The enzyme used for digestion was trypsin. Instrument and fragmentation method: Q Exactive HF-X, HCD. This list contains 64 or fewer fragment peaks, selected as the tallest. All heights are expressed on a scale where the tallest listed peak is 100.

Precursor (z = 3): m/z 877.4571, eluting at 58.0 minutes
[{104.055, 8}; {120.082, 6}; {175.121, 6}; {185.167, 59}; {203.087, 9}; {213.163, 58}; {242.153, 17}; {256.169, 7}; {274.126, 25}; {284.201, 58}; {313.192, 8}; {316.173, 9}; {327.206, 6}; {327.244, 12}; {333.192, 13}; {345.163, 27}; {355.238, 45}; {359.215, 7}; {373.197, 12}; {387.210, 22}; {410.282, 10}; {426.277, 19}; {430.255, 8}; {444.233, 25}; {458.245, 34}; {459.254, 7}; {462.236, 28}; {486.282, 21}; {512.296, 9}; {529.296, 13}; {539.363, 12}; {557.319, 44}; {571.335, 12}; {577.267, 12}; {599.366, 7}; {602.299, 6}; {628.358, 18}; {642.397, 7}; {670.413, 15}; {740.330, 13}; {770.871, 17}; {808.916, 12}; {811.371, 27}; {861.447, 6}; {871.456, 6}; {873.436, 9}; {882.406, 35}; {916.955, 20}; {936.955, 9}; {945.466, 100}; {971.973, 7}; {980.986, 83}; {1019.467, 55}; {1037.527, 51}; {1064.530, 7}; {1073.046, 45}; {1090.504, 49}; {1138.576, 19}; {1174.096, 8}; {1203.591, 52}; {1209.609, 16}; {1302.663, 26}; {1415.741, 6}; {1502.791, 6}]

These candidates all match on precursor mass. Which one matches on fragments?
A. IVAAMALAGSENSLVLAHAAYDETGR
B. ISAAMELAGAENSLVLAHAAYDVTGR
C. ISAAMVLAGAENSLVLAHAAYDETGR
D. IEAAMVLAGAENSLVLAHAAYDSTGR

A, which is IVAAMALAGSENSLVLAHAAYDETGR.

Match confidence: very strong
Explained peaks: 175.121 y1, 333.192 y3, 462.236 y4, 577.267 y5, 740.330 y6, 811.371 y7, 882.406 y8, 1019.467 y9, 1090.504 y10, 1203.591 y11, 602.299 y11(2+), 1302.663 y12, 1415.741 y13, 1502.791 y14, 808.916 y15(2+), 873.436 y16(2+), 916.955 y17(2+), 945.466 y18(2+), 980.986 y19(2+), 1037.527 y20(2+), 1073.046 y21(2+), 1138.576 y22(2+), 1174.096 y23(2+), 1209.609 y24(2+), 213.163 b2, 284.201 b3, 355.238 b4, 486.282 b5, 557.319 b6, 936.955 y18-NH3(2+), 971.973 y19-H2O(2+), 1064.530 y21-NH3(2+), 185.167 a2, 327.244 a4, 871.456 parent-H2O(3+), 203.087 internal-AM, 242.153 internal-VAA, 256.169 internal-ALA, 274.126 internal-AAM, 313.192 internal-ALAG, 316.173 internal-MAL, 345.163 internal-AAMA, 373.197 internal-VAAM, 387.210 internal-AMAL, 104.055 immonium M